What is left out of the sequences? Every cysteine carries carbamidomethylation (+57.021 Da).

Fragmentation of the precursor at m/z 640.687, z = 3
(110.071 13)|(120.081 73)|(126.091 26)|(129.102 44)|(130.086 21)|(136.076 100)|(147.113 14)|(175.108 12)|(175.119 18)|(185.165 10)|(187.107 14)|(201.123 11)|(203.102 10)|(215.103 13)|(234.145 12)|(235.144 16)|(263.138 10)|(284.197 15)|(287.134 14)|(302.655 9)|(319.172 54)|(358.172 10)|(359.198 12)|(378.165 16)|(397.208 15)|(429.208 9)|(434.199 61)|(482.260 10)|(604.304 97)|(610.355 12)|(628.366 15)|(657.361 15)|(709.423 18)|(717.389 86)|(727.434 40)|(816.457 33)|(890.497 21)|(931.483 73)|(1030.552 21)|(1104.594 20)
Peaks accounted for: 175.119 y1+, 319.172 y3+, 434.199 y4+, 604.304 y5+, 302.655 y5++, 717.389 y6+, 359.198 y6++, 816.457 y7+, 931.483 y8+, 1030.552 y9+, 628.366 b6+, 727.434 b7+, 890.497 b8+, 1104.594 b10+, 610.355 b6-H2O+, 709.423 b7-H2O+, 187.107 internal VD-CO, 201.123 internal TV, 215.103 internal VD, 235.144 internal VY-CO, 263.138 internal VY, 284.197 internal LK[+42.0106], 378.165 internal YVD, 126.091 imm. K(ac)-NH3, 136.076 imm. Y
Sequences that fit:
- VKDLATVYVDVLK[+42.0106]DSGR: highly likely
Mods: acetylation on K13
Elemental formula: C85H142N22O28
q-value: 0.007
Protein: Apolipoprotein A-I (APOA1, P02647)
Location: 35-51
Taxon: Homo sapiens
Stretches of unproven order: V1-T6, S15-G16

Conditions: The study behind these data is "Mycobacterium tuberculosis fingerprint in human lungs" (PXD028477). Organisms in this study: Homo sapiens and Mycobacterium tuberculosis H37Rv. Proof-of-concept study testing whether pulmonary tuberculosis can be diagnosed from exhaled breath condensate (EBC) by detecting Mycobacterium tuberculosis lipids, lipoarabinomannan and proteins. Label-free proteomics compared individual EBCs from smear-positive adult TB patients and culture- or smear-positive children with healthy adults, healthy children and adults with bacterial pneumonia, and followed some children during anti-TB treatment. Experimental condition: material: exhaled breath condensate; extract: total protein, trypsin digest. Peptides were generated by digestion with trypsin. The spectra were recorded on Q Exactive HF-X.